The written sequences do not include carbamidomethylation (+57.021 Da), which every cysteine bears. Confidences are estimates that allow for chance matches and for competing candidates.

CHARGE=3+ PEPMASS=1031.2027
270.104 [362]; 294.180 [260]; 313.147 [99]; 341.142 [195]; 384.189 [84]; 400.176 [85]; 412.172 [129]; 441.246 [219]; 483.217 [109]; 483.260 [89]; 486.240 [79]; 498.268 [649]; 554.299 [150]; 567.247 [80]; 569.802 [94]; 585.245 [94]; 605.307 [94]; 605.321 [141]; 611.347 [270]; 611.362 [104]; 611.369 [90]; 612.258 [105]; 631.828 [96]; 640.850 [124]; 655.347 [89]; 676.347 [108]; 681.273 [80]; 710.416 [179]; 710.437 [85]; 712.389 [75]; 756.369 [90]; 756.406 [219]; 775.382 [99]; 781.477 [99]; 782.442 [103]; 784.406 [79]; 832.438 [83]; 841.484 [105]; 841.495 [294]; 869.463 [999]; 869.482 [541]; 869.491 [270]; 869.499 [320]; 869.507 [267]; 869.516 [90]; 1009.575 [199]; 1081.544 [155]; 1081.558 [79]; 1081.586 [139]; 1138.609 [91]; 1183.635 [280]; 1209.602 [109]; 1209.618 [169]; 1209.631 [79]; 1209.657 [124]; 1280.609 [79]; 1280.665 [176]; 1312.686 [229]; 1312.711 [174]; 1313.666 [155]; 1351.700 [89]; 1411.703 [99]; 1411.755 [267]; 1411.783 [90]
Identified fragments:
  294.180 y2 +FK
  441.246 y3 +F
  498.268 y4 +G
  611.362 y5 +I
  710.416 y6 +V
  1009.575 y9 +EVA
  1183.635 y11 +SS
  1312.686 y12 +E
  1411.755 y13 +V
  483.260 b5
  554.299 b6 +A
  655.347 b7 +T
  756.406 b8 +T
  869.482 b9 +L
  1081.558 b11 +PD
  569.802 b12++ +G
  1209.618 b13 +A
  605.321 b13++
  1280.665 b14 +A
  1351.700 b15 +A
  676.347 b15++
  631.828 b14-H2O++
  775.382 b17-H2O++
  841.484 a9
  483.217 int PDGAAA
Interpretation: RTGPAATTLPDGAAAESLVESSEVAVIGFFK
How sure: confident, 99%
Modified residues: none
Monoisotopic mass: 3090.5873 Da
Precursor mass error: -0.3 ppm
Source protein: Protein disulfide-isomerase (P4HB, P07237)
Location: 132-162
Taxon: Homo sapiens
Observed mass: 3090.586 Da

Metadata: Origin (species): Homo sapiens. Deep one-shot shotgun proteome profiling of an adult human dermal fibroblast cell line using a two-meter monolithic silica C18 capillary column without prefractionation. Triplicate measurements were merged to build a customised protein database for a project on iPS cells. Proteins were subjected to digestion with trypsin. Instrument = TripleTOF 5600.